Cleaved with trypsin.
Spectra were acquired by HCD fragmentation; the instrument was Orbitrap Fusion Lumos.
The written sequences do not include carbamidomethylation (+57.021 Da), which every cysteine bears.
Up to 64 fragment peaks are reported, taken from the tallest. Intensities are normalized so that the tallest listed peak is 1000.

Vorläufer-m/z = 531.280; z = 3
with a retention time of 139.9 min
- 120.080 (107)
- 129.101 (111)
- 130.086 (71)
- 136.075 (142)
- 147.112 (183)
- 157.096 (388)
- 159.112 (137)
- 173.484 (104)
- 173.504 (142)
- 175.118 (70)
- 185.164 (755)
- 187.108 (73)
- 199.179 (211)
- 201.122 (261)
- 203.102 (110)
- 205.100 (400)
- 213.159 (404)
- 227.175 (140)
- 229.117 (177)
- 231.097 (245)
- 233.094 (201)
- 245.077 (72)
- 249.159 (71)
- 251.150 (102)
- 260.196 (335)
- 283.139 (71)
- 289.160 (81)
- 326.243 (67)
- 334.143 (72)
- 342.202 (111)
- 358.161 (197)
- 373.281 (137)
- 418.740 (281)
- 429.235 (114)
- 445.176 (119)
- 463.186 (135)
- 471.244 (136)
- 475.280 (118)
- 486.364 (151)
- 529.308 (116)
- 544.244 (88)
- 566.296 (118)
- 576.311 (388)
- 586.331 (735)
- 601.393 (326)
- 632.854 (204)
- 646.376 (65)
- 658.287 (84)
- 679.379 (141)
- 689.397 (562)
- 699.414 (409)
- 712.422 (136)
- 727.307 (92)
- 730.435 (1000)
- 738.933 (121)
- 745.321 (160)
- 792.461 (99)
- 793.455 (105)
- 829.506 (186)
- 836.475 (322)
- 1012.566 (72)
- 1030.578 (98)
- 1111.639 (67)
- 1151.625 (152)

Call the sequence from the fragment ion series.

The precursor at m/z 531.280 with charge 3+ has a neutral mass of 1590.818 Da.

y ions, from the C-terminus, starting at water plus a proton (19.018):
y1 147.112: +128.094 = K
y2 260.196: +113.084 = L/I
y3 373.281: +113.085 = L/I
y4 486.364: +113.083 = L/I
y5 601.393: +115.029 = D
y6 730.435: +129.042 = E
y7 829.506: +99.071 = V
y 1030.578: +201.072 = a gap that could be N + S
Difference between MH+ and the last y ion: 561.25 = a gap (residues unknown)

b-ion series, N-terminus onward, starting at 1.007 (a proton):
b2 233.094: +232.087 = a gap that could be M + T
b3 334.143: +101.049 = T
b4 463.186: +129.043 = E

Given the precursor mass, the b ion at 463.186 and the y ion at 1030.578 break bonds that are 99.07 apart: V

Putting the steps together: <gap 232.087>TEV<gap 201.072>VEDLLLK. This is not a full sequence. Any L could be I.

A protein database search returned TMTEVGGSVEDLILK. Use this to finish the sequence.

Gap 232.087 -> TM (232.088)
Gap 201.072 -> GGS (201.075)
Its calculated mass is 1590.817 Da, and the precursor gives 1590.818.

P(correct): 99%
Peak annotations: y_6 (730.435); a_2 (205.100); y_2 (260.196); y_5 (601.393); b_2 (233.094); internal-EDL (358.161); y_7 (829.506); y_1 (147.112); b_8-H2O (745.321); y_4 (486.364); y_3 (373.281); internal-EDLI (471.244); y_6-H2O (712.422); b_4 (463.186); b_4-H2O (445.176); y_1-H2O (129.101); internal-DLI (342.202); y_10 (1030.578); b_5-H2O (544.244); b_7-H2O (658.287); y_10-H2O (1012.566); b_3 (334.143); y_1-NH3 (130.086); y_11-H2O (1111.639)
Another precursor seems to contribute: IVLLSDIHLGPTVGR, charge 3, m/z 530.65; its peaks: y_1 (175.118); b_2 (213.159); b_3 (326.243); y_5 (529.308); y_6 (586.331); y_7 (699.414); y_8 (836.475); y_11 (1151.625)